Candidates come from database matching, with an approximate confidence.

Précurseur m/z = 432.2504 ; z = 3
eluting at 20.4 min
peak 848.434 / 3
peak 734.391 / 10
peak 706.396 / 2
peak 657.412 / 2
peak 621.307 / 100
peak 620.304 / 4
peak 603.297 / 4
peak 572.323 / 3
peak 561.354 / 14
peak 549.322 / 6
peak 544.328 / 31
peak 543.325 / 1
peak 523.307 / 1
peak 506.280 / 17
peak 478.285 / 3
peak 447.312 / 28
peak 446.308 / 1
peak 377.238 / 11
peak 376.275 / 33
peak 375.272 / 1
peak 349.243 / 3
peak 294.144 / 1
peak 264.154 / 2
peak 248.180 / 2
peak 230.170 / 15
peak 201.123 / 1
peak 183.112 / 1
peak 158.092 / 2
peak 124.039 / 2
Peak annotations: y(1) 376.275, y(2) 447.312, y(3) 561.354, b(1) 377.238, b(2) 506.280, b(3) 621.307, b(4) 734.391, b(5) 848.434, y(3)-NH3 544.328, y(4)-NH3 657.412, b(3)-H2O 603.297, a(1) 349.243, a(2) 478.285, a(4) 706.396, intact tag 230.170
Assignment: (tmt)-FEDLNAK(tmt) - firm
Modifications: a TMT 6/10/11-plex tag on the N-terminus and a TMT 6/10/11-plex tag on K7
Elemental formula: C53[13C]8H97N11[15N]2O17
Intensity explained: 90%
Cleavages seen: 6 of 6
Protein match: Ribosome-associated molecular chaperone SSB1 (SSB1, G0SCU5)

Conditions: The sample under study is from Thermochaetoides thermophila. Sample conditions: strain: CGMCC 3.17990; material: mycelium; medium: CCM medium; time: 3 days growth; temperature: 30, 50 and 55 °C mixed in one TMT set; fraction: 16. Digestion was done with trypsin. Tandem mass spectra were obtained on Q Exactive Plus by means of HCD fragmentation.